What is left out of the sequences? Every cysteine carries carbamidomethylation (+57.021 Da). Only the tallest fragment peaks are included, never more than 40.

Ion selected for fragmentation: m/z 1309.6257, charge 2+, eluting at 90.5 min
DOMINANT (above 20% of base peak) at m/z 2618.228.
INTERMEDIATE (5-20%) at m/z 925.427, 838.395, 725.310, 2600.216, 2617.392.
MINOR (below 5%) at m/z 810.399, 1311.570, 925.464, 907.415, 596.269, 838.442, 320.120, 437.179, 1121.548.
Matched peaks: 320.120 (b3 +DGF), 596.269 (b5 +YL), 725.310 (b6 +E), 838.395 (b7 +I), 925.427 (b8 +S), 1121.548 (b10 +PV), 907.415 (b8-18), 810.399 (a7), 2618.228 (parent)
Sequence: DGFYLEISPVSVANEGEYECVIK
Assignment confidence: good, 90%
Cleavages seen: 6 of 22
Precursor neutral mass: 2617.237 Da
Residues the ladder does not order: D1-F3, Y4-L5, P9-V10, S11-K23

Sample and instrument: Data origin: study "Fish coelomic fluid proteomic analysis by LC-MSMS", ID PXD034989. Cleavage enzyme: trypsin. Data acquired on timsTOF Pro.